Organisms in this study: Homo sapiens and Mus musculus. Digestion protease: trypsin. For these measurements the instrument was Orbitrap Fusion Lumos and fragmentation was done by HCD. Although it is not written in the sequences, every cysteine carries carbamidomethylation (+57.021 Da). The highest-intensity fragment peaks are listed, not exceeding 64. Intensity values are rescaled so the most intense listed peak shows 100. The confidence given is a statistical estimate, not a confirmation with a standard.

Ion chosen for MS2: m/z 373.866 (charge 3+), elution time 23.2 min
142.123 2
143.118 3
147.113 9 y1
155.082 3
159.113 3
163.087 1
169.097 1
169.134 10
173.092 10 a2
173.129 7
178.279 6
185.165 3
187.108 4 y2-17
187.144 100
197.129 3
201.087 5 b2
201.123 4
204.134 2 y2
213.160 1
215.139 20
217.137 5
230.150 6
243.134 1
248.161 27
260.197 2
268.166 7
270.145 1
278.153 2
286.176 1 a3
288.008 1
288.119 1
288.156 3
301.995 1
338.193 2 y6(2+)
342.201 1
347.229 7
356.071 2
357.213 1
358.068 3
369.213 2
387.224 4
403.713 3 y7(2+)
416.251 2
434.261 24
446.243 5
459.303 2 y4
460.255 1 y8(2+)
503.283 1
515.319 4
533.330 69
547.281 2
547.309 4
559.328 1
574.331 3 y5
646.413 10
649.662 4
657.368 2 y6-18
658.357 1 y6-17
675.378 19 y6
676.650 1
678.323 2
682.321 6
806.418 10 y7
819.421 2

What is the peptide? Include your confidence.
AELMTDRVGK
Reliability: 99%